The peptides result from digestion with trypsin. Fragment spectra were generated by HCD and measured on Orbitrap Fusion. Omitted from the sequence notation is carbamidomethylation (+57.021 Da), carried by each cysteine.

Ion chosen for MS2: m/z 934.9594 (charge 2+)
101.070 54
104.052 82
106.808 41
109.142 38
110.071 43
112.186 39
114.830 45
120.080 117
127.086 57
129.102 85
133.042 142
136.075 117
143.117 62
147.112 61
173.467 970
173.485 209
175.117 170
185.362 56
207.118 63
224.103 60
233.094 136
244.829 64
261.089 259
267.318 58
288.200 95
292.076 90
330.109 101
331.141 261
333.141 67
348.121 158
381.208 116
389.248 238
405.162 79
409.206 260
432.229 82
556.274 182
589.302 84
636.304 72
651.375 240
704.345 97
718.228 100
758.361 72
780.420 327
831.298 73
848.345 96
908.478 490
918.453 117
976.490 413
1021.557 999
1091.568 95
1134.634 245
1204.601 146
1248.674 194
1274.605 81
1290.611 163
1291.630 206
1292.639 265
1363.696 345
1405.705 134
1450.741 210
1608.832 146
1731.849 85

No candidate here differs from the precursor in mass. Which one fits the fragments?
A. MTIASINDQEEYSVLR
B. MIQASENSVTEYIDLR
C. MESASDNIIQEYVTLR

Best fit: C

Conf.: 99%
Fragment matches: 101.070 (imm Q), 104.052 (imm M), 136.075 (imm Y), 175.117 (y1+), 233.094 (a2+), 261.089 (b2+), 288.200 (y2+), 330.109 (b3-H2O+), 348.121 (b3+), 389.248 (y3+), 651.375 (y5+), 718.228 (b7-NH3+), 780.420 (y6+), 831.298 (b8-NH3+), 848.345 (b8+), 908.478 (y7+), 1021.557 (y8+), 1134.634 (y9+), 1248.674 (y10+), 1363.696 (y11+), 1450.741 (y12+), 1608.832 (y14+)